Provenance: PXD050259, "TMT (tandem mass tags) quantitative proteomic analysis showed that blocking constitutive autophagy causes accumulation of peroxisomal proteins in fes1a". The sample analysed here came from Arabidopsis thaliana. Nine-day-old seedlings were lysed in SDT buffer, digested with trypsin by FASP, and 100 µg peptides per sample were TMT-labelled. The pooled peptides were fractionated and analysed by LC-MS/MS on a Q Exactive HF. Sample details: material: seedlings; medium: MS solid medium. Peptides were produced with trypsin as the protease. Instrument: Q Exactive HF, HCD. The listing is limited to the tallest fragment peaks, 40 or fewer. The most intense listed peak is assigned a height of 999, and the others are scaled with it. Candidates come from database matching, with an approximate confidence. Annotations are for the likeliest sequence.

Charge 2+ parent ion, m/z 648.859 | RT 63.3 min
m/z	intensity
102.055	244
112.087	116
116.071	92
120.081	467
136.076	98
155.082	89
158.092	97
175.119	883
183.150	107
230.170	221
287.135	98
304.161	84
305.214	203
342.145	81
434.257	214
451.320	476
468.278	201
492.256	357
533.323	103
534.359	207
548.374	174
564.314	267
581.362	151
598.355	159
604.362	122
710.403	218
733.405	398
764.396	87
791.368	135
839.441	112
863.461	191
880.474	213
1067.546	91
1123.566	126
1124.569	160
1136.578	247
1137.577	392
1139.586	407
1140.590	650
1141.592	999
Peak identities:
102.055  imm(E)
112.087  imm(R-NH3)
120.081  imm(F)
158.092  y1-NH3
175.119  y1
287.135  y2-NH3
304.161  y2
305.214  tag ion
434.257  b1
533.323  b2
564.314  y4
604.362  b3
733.405  b4
764.396  y6
863.461  y7
880.474  b5
Likeliest peptide: [TMTpro]-EVAEFIER
ID confidence: firm
Mods: a TMTpro tag on the N-terminus | Calculated monoisotopic mass: 1295.7046 Da | Share of listed intensity explained: 39% | Backbone bonds with an ion: 7 of 7